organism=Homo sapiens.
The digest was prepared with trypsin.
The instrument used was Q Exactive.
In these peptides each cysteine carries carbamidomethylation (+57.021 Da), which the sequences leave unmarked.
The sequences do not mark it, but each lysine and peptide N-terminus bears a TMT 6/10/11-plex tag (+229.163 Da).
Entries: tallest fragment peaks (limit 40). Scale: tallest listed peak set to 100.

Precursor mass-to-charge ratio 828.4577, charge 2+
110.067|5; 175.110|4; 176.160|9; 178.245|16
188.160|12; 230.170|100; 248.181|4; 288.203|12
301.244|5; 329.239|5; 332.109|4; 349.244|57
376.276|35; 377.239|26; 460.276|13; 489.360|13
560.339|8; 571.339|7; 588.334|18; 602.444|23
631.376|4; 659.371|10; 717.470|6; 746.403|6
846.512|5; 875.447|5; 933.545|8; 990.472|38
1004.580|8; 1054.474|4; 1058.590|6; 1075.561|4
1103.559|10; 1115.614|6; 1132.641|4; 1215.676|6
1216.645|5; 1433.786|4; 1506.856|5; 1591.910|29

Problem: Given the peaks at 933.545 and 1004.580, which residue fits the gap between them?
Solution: A gap of 71.035 fits alanine (A), residue mass 71.037.

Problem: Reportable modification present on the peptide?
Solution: Yes, list oxidation on M2.

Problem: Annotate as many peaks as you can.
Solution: 376.276 (y1), 489.360 (y2), 602.444 (y3), 717.470 (y4), 846.512 (y5), 933.545 (y6), 1004.580 (y7), 1132.641 (y8), 377.239 (b1), 1054.474 (b7), 1115.614 (y8-NH3), 1215.676 (y9-CH4SO), 460.276 (b2-CH4SO), 588.334 (b3-CH4SO), 659.371 (b4-CH4SO), 746.403 (b5-CH4SO), 875.447 (b6-CH4SO), 990.472 (b7-CH4SO), 1103.559 (b8-CH4SO), 1216.645 (b9-CH4SO), 349.244 (a1), 332.109 (internal SED), 230.170 (tag ion)

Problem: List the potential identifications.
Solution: FM[Oxidation]QASEDLLK, 0.99

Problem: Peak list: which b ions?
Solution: b1 and b7.

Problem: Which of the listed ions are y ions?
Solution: y1, y2, y3, y4, y5, y6, y7 and y8.

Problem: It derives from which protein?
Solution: Nucleoside diphosphate kinase A (NME1, P15531), residues 40 to 49 (other genes whose proteins hold it: 1).

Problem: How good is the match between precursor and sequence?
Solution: The error is +0.2 ppm relative to the theoretical m/z of 828.4576.